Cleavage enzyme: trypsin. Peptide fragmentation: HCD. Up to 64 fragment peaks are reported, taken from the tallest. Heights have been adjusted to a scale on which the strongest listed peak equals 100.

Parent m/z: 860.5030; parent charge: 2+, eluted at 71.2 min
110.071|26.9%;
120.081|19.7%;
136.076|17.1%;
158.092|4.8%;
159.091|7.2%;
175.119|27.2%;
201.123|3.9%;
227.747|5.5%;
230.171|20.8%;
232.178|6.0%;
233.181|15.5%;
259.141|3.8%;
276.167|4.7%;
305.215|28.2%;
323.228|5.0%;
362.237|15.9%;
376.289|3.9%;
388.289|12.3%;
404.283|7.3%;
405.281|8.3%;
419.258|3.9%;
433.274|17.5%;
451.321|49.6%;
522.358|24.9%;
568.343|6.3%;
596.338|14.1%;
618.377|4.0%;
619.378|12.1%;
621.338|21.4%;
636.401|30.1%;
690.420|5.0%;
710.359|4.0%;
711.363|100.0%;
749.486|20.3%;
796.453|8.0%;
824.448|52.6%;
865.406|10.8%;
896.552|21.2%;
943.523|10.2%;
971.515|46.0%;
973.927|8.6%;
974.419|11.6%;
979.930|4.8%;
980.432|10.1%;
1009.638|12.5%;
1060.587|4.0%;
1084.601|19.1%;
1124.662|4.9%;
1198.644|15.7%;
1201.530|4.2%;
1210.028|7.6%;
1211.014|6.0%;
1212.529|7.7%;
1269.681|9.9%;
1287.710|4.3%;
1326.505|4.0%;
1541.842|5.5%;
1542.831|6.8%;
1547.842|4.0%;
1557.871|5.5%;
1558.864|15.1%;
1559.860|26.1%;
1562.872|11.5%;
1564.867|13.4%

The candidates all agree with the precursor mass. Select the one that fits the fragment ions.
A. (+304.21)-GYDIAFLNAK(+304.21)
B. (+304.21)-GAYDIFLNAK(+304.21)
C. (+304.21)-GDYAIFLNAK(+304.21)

The answer is B. The counts of b and y ions that match are 11 for A, 16 for B and 13 for C.

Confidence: 99%
Assignments: 451.321 -> y1+; 522.358 -> y2+; 636.401 -> y3+; 749.486 -> y4+; 896.552 -> y5+; 1009.638 -> y6+; 1124.662 -> y7+; 362.237 -> b1+; 433.274 -> b2+; 596.338 -> b3+; 711.363 -> b4+; 824.448 -> b5+; 971.515 -> b6+; 1084.601 -> b7+; 1198.644 -> b8+; 1269.681 -> b9+; 619.378 -> y3-NH3+; 405.281 -> a2+; 568.343 -> a3+; 796.453 -> a5+; 943.523 -> a6+; 120.081 -> Imm-F; 136.076 -> Imm-Y; 305.215 -> intact tag